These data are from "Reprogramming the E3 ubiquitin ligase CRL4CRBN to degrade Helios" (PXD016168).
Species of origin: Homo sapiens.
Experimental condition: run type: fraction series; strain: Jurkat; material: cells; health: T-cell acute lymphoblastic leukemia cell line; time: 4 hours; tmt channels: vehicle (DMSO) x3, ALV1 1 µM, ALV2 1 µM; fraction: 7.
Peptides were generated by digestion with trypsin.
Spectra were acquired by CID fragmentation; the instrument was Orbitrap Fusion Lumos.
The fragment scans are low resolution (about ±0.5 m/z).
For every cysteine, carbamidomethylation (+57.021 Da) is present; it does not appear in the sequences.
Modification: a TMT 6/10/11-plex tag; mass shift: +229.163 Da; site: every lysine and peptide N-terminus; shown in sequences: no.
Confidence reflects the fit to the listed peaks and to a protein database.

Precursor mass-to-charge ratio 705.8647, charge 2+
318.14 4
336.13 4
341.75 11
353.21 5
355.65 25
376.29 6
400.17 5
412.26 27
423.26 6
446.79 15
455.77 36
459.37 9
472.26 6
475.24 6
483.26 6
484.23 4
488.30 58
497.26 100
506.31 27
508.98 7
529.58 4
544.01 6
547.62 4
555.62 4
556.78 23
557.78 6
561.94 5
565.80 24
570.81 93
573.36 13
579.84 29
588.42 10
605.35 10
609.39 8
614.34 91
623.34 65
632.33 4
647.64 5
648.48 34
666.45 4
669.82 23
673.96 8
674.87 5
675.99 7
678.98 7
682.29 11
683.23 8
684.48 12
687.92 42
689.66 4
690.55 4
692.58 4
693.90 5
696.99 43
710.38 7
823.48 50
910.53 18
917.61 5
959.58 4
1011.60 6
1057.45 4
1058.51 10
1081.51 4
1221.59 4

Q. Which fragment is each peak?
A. 355.65 [b5^2], 400.17 [y3], 412.26 [b6^2], 455.77 [b7^2], 472.26 [b3], 483.26 [y4-H2O], 506.31 [b8^2], 573.36 [b4], 579.84 [b9^2], 588.42 [y5], 623.34 [b10^2], 696.99 [parent-H2O^2], 710.38 [b5], 823.48 [b6], 910.53 [b7], 1011.60 [b8]

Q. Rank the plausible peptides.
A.
  GANTHLSTFSF (99%)